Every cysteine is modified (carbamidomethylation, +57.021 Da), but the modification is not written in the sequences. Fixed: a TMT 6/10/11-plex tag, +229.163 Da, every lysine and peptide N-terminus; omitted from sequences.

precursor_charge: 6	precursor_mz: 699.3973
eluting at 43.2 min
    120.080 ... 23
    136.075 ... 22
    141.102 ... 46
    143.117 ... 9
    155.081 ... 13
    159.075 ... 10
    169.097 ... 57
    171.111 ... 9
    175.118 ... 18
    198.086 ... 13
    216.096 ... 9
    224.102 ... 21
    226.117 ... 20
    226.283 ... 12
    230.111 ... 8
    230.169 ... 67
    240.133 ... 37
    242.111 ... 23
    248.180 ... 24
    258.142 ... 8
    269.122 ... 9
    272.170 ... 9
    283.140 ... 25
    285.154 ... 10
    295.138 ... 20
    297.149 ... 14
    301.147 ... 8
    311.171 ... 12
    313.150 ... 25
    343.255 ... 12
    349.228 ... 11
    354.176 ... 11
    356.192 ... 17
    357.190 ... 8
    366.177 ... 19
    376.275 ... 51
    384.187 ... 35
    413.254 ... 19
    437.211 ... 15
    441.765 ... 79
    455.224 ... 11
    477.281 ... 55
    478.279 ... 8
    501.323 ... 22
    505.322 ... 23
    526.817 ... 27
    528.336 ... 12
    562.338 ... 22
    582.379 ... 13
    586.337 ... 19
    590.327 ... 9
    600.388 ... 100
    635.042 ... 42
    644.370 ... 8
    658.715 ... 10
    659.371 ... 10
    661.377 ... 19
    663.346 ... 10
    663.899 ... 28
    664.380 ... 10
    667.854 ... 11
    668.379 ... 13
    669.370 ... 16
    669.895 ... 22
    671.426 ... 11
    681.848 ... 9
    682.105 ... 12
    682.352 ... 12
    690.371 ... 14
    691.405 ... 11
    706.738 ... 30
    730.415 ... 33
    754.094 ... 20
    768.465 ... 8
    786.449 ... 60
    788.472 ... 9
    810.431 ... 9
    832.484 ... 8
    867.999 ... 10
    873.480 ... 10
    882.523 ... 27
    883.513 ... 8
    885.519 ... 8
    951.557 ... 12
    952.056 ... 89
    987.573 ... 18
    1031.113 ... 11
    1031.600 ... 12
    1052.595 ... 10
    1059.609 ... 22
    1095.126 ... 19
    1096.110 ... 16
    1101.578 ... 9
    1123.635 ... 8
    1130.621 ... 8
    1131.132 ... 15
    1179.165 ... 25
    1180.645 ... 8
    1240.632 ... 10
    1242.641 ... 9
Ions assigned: 198.086 is internal-GSA-H2O | 216.096 is internal-GSA | 224.102 is internal-PGS-H2O | 226.117 is internal-PAG | 230.111 is internal-SAA | 230.169 is cleaved tag | 240.133 is internal-AAP | 242.111 is internal-PGS | 258.142 is internal-ASV | 283.140 is internal-PAGG | 285.154 is internal-GGAV | 311.171 is internal-AAPA | 313.150 is internal-APGS | 343.255 is b1+ | 354.176 is internal-PAGGA | 376.275 is y1+ | 384.187 is internal-PGSAA | 455.224 is internal-PAAGSA | 501.323 is b3+ | 505.322 is y2+ | 582.379 is b4-H2O+ | 600.388 is b4+ | 635.042 is y11+++ | 658.715 is y12+++ | 706.738 is y14+++ | 730.415 is y15+++ | 754.094 is y16+++ | 786.449 is y17+++ | 788.472 is y7-NH3++ | 832.484 is y8++ | 867.999 is y9++ | 882.523 is b8+ | 952.056 is y11++ | 987.573 is y12++ | 1059.609 is y14++ | 1095.126 is y15++ | 1130.621 is y16++ | 1131.132 is y16++ isotope | 1179.165 is y17++
Candidate peptides:
  LASVPAGGAVAVSAAPGSAAPAAGSAPAAAEEKKDEK (90%)
PTMs: only the fixed ones | Calculated mass: 4190.3358 Da | Precursor mass error: +1.0 ppm | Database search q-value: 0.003 | Source protein: Large ribosomal subunit protein P2 (RPLP2, P05387) | Species: Homo sapiens | Observed mass: 4190.340 Da | Residues whose order the peaks leave open: A2-S3, P5-G8, A9-A20, G24-S25, P27-A28, A30-D35

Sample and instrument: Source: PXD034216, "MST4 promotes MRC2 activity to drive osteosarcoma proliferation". organism=Homo sapiens. Sample details: strain: SaOS-2; material: osteosarcoma cells; tmt mix: MST4 overexpression and empty vector control, three replicates each. The sample was digested using trypsin. Fragmentation: HCD; instrument: Orbitrap Fusion.